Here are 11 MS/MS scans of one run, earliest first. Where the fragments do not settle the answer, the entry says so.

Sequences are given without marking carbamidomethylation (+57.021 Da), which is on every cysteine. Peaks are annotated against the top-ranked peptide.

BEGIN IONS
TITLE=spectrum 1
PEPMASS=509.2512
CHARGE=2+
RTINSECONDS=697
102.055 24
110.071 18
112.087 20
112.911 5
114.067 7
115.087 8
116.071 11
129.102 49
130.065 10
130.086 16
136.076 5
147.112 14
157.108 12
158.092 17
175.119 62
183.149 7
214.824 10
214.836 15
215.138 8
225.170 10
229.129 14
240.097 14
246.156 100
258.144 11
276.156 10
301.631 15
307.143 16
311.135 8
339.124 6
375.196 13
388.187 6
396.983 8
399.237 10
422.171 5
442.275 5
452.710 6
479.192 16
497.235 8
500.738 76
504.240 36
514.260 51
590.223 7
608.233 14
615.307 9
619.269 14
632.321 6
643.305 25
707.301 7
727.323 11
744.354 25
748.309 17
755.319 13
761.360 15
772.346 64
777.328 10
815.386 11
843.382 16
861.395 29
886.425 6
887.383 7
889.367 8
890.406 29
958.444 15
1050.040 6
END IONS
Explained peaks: y1 +R (175.119), y2 +A (246.156), y3 +E (375.196), y4 +E (504.240), y5 +D (619.269), y7 +EL (861.395), b3 +REL (399.237), b4 +D (514.260), b5 +E (643.305), b6 +E (772.346), b7 +A (843.382), y1-18 (157.108), y1-17 (158.092), y2-17 (229.129), b4-17 (497.235), b6-17 (755.319), a5 (615.307), a6 (744.354), a7 (815.386), parent-17(2+) (500.738), E immonium (102.055), R-17 immonium (112.087)
Best candidate: RELDEEAR [tentative] or ERLDEEAR [doubtful]

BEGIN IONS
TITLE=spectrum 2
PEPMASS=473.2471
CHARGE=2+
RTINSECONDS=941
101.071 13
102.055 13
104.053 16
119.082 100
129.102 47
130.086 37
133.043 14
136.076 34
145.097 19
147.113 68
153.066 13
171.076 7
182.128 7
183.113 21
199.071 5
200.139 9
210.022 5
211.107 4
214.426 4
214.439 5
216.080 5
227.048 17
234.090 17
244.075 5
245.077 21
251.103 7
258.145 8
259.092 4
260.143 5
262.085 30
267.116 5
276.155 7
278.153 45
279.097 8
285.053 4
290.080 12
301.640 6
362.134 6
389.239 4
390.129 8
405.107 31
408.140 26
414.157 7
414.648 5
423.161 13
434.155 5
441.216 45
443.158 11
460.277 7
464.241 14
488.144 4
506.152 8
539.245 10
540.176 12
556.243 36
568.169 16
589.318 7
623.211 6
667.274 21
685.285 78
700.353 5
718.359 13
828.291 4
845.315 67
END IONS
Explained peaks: y1 +K (147.113), y2 +E (276.155), y3 +L (389.239), y4 +A (460.277), y5 +E (589.318), y6 +E (718.359), y1-18 (129.102), y1-17 (130.086), y2-18 (258.145), y6-18 (700.353), b2-17 (211.107), b5-18 (539.245), a1 (101.071), a2 (200.139), parent-18(2+) (464.241), E immonium (102.055)
Best candidate: QVEEALEK [confident]
Chemical formula: C40H68N10O16 | Stretches of unproven order: Q1-V2
Likely co-fragmented peptide: TCEDYMK (2+), giving b2 (262.085), y2 (278.153), y3 (441.216), b4 (506.152), y4 (556.243), y5 (685.285), y6 (845.315)

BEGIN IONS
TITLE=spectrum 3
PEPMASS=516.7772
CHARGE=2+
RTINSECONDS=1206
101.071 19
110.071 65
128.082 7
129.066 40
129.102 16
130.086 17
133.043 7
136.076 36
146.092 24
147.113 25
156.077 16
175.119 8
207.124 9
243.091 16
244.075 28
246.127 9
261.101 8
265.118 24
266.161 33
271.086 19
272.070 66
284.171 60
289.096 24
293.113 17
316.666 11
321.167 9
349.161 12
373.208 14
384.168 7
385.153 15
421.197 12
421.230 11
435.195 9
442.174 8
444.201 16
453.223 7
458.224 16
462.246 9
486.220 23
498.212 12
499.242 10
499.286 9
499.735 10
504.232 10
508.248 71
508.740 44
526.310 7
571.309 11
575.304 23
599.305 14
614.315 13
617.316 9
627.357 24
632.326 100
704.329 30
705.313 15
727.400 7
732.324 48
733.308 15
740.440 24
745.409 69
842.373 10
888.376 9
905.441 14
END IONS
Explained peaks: y1 +R (175.119), y4 +TLH (526.310), y5 +T (627.357), y6 +I (740.440), b2 +YE (293.113), a2 (265.118), H immonium (110.071), Y immonium (136.076)
Best candidate: YEITTLHR [tentative]

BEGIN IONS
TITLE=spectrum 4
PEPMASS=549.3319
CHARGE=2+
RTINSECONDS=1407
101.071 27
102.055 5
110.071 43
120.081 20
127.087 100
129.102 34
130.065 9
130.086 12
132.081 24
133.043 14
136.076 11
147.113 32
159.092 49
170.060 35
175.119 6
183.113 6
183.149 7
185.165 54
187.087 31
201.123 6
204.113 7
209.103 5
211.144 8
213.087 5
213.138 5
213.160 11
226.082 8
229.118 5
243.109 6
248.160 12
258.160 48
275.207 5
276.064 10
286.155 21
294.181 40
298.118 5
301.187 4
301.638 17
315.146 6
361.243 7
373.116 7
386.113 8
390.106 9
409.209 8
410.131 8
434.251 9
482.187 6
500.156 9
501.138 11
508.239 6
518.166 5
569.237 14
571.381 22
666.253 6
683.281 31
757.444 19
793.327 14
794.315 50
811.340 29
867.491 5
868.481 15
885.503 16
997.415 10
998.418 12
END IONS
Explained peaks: y1 +K (147.113), y2 +T (248.160), y3 +I (361.243), y5 +PI (571.381), y7 +GE (757.444), y8 +Q (885.503), b2 +VI (213.160), y1-18 (129.102), y1-17 (130.086), y8-18 (867.491), y8-17 (868.481), y8-18(2+) (434.251), a2 (185.165), Q immonium (101.071), E immonium (102.055)
Best candidate: VIQGEPIITK [fairly confident]
Chemical formula: C50H88N12O15 | Stretches of unproven order: V1-I2, G4-E5, P6-I7
Likely co-fragmented peptide: VWQNCDFK (2+), giving b2 (286.155), y2 (294.181), y3 (409.209), y4 (569.237), y5 (683.281), y6 (811.340), y7 (997.415)

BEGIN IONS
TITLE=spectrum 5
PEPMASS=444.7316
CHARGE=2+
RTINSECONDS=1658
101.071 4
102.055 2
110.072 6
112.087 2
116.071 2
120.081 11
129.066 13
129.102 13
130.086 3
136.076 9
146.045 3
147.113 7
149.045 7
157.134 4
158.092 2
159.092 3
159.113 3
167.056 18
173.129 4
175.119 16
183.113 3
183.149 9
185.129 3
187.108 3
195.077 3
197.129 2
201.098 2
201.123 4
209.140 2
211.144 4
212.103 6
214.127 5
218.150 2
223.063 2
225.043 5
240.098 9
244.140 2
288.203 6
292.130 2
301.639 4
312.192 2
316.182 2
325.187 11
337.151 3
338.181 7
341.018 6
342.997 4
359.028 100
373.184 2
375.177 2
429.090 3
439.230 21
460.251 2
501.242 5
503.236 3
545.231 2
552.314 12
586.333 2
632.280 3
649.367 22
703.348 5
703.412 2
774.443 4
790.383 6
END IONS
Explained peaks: y1 +R (175.119), y2 +Y (338.181), y3 +T (439.230), y4 +L (552.314), y5 +P (649.367), y5(2+) (325.187), b2 +(-17.03)-QQ (240.098), b3 +P (337.151), y1-17 (158.092), y5-18(2+) (316.182), a2 (212.103), internal PLT (312.192), Q immonium (101.071), R-17 immonium (112.087), Y immonium (136.076)
Best candidate: (-17.03)-QQPLTYR [leaning]

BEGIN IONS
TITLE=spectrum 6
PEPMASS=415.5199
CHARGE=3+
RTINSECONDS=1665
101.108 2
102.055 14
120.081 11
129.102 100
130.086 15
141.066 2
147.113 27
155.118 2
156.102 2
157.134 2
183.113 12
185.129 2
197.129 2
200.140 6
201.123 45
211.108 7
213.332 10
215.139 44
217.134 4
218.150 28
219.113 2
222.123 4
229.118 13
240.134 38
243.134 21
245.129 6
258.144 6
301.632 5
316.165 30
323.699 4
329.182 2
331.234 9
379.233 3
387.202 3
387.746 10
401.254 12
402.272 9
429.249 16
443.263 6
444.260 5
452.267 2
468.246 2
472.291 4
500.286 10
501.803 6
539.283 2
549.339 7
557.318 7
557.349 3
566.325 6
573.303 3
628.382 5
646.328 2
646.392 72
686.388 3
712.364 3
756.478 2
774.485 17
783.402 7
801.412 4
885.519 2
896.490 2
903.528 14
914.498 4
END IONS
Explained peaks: no assignments
Best candidate: none found
A peptide near this m/z would explain some peaks: IEVEKPFAIAK (3+), giving y1 (147.113), y2 (218.150), b2 (243.134), y3 (331.234), y4 (402.272), y5 (549.339), y6 (646.392), y7 (774.485), y8 (903.528), b8 (914.498)

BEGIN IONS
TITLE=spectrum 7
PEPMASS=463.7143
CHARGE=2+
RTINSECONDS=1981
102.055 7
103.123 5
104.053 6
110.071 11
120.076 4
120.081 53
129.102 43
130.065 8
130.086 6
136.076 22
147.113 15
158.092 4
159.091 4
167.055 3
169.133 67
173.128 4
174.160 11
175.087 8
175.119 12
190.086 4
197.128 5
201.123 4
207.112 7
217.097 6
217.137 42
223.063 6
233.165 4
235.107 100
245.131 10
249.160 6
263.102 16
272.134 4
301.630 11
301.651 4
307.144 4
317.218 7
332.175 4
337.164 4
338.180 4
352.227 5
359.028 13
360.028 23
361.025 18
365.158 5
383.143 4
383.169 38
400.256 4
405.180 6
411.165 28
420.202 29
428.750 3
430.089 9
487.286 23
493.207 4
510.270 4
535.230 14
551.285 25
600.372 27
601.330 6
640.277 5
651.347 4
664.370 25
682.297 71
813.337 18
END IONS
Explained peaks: y1 +R (175.119), y3 +MN (420.202), y4 +D (535.230), y5 +F (682.297), y6 +M (813.337), b2 +LM (245.131), y1-17 (158.092), y2-17 (272.134), a2 (217.137), M immonium (104.053), F immonium (120.081)
Best candidate: LMFDMNR [fairly confident]
Chemical formula: C39H63N11O11S2 | Stretches of unproven order: M5-N6

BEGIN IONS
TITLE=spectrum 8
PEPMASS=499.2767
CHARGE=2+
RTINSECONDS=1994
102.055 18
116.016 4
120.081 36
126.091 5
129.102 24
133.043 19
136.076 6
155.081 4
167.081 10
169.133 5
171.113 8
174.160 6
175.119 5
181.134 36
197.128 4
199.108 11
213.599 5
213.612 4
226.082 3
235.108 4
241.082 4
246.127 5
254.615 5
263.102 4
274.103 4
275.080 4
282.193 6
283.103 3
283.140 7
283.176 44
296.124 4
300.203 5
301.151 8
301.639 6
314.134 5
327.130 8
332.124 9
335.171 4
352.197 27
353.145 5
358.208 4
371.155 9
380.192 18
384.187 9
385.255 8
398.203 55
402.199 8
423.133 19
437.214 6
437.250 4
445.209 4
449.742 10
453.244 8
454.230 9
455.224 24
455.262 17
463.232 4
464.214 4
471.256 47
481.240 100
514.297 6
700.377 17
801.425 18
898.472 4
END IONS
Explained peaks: y1 +R (175.119), y3 +PL (385.255), y4 +E (514.297), y5 +W (700.377), y6 +T (801.425), y7 +P (898.472), y7(2+) (449.742), b2 +VP (197.128), a2 (169.133), E immonium (102.055)
Best candidate: VPTWEPLR [fairly confident]
Chemical formula: C47H72N12O12 | Stretches of unproven order: P6-L7

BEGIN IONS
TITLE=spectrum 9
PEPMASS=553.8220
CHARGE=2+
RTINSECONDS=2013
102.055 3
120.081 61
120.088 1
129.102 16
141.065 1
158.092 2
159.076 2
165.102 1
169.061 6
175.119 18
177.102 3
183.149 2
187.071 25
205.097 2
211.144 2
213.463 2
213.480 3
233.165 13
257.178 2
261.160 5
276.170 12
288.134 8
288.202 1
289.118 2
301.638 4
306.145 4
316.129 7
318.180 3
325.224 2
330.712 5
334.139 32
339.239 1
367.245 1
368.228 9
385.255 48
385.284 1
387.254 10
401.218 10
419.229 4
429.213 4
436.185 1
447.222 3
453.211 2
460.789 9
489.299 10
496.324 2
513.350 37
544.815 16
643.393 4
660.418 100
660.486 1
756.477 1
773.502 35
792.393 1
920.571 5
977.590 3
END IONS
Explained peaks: y1 +R (175.119), y2 +L (288.202), y3 +P (385.255), y4 +K (513.350), y4(2+) (257.178), y5 +F (660.418), y5(2+) (330.712), y6 +I (773.502), y6(2+) (387.254), y7 +F (920.571), y7(2+) (460.789), y8 +G (977.590), y8(2+) (489.299), b2 +EG (187.071), b3 +F (334.139), b4 +I (447.222), y1-17 (158.092), y3-18 (367.245), y3-17 (368.228), y4-17 (496.324), y5-17 (643.393), y6-17 (756.477), b2-18 (169.061), b3-18 (316.129), b4-18 (429.213), b7-18(2+) (401.218), a1 (102.055), a2 (159.076), a3 (306.145), a4 (419.229), parent-18(2+) (544.815), internal GF-28 (177.102), internal PL-28 (183.149), internal GF (205.097), internal PL (211.144), internal FI-28 (233.165), internal FI (261.160), internal FK (276.170), internal GFI (318.180), internal KPL (339.239), F immonium (120.081)
Best candidate: EGFIFKPLR [confident]
Chemical formula: C54H83N13O12 | Stretches of unproven order: none

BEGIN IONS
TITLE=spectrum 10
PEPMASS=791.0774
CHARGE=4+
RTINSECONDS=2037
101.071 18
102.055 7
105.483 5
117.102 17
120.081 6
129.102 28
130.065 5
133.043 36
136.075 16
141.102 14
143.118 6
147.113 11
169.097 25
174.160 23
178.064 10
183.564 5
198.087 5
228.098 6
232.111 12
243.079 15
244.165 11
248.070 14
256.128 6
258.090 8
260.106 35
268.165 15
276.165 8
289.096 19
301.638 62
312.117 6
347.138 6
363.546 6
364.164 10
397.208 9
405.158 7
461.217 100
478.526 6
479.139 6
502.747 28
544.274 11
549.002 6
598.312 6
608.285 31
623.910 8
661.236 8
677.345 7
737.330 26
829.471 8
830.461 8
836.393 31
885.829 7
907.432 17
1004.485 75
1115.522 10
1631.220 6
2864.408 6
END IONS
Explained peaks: y1 +K (147.113), y3 +CG (364.164), y4 +P (461.217), y5 +F (608.285), y6 +E (737.330), y7 +V (836.393), y8 +A (907.432), y9 +P (1004.485), y9(2+) (502.747), b2 +VC (260.106), b3 +S (347.138), y1-18 (129.102), y10-17 (1115.522), b6-18 (661.236), a2 (232.111), internal PA-28 (141.102), internal PA (169.097), internal CS (248.070), internal PC (258.090), internal PAV (268.165), internal CQ (289.096), internal PAVE (397.208), internal FPC (405.158), internal CSCA (479.139), internal PAVEF (544.274), Q immonium (101.071), E immonium (102.055), F immonium (120.081), C(cam) immonium (133.043), Y immonium (136.075)
Best candidate: VCSCATGYM(+15.99)LHDDQNTCQPAVEFPCGK [fairly confident]
Chemical formula: C129H197N37O46S5 | Stretches of unproven order: V1-C2, C4-Q18, C25-G26

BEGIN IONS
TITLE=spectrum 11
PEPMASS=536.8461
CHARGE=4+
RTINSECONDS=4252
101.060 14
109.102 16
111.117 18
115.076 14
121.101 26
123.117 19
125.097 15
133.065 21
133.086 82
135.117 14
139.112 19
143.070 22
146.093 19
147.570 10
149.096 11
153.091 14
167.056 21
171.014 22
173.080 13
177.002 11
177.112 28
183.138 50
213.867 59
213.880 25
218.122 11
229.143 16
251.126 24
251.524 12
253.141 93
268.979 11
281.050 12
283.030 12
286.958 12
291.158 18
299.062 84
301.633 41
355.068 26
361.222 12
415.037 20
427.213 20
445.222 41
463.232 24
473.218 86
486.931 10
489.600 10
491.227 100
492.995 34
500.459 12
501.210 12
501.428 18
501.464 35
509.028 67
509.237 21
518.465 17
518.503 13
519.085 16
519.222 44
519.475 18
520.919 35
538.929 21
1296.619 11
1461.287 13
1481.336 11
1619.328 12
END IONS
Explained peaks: no assignments
Best candidate: unidentified

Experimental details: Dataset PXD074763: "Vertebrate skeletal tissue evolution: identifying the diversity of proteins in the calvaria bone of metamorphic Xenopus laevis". Source organism: Xenopus laevis. Stage NF60 calvaria cleaned with collagenase/trypsin and dried, chondroitinase-treated, then extracted sequentially with 4 M guanidine (E1) and 0.5 M EDTA (E2). SP3 cleanup and trypsin digestion, reversed-phase nanoLC on UltiMate 3000 with Q Exactive HF-X, HCD. For digestion, trypsin was used. Fragmentation by HCD; spectra measured on Q Exactive HF-X.